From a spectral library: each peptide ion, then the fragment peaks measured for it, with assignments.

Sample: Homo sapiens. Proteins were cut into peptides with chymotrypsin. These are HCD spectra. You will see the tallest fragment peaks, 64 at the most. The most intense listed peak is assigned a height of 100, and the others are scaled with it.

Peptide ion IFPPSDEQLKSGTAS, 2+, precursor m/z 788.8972
    178.3135[3]
    233.1651[6] "a2"
    261.1601[4] "b2"
    299.1356[1]
    317.1461[1] "y4-H2O"
    397.1727[2] "internal PPSD"
    422.1890[1] "y5"
    445.2415[2]
    526.2153[1] "internal PPSDE"
    550.2841[2] "y6"
    561.7755[2]
    592.3024[2]
    597.2947[4]
    606.3000[2]
    610.2947[6] "y12 2+"
    615.3048[1]
    640.8106[1]
    649.8159[8] "y13-H2O 2+"
    654.2737[2] "internal PPSDEQ"
    658.8214[100] "y13 2+"
    663.3680[1] "y7"
    732.3553[2] "y14 2+"
    739.3632[1]
    767.3582[6]
    784.3848[2]
    895.4529[5]
    920.4693[1] "y9"
    1122.5288[2] "y11"
    1219.5809[8] "y12"
    1316.6335[8] "y13"
Probability: 99%